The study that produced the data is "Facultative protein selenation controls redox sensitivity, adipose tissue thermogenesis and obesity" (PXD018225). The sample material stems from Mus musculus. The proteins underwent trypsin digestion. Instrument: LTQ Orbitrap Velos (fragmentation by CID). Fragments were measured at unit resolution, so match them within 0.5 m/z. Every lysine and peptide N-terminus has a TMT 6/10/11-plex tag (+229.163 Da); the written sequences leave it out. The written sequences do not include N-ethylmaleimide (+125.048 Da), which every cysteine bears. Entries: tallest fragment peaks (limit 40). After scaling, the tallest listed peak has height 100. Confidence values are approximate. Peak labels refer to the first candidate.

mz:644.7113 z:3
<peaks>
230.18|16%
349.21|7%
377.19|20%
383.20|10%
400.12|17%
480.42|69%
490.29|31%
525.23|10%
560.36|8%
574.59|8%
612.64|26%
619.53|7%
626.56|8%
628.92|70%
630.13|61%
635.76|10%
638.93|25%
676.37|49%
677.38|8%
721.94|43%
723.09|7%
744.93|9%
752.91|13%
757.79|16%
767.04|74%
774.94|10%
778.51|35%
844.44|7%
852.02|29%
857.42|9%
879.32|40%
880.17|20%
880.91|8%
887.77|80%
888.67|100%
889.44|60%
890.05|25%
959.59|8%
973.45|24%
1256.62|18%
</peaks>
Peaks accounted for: 349.21 -> a1; 377.19 -> b1; 383.20 -> y3-17; 400.12 -> y3; 480.42 -> y6^2; 490.29 -> b2; 628.92 -> y9^2; 638.93 -> prec-18^3; 676.37 -> b3; 677.38 -> b3 13C; 721.94 -> y10^2; 767.04 -> b9^2; 778.51 -> y11^2; 844.44 -> b5; 879.32 -> b11^2; 959.59 -> y6; 973.45 -> b6; 1256.62 -> y9
Candidate: FLWPAETTKPQR
Reliability: 99%
Modifications: only the fixed ones | Error: +4.5 ppm | Share of listed intensity explained: 51% | Bonds covered: 7 of 11 | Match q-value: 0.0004 | From protein: Mitochondrial mRNA pseudouridine synthase Rpusd3 (Rpusd3, Q14AI6) | Taxon: Mus musculus | Precursor neutral mass: 1931.112 Da | Stretches of unproven order: P4-A5, T7-K9, P10-Q11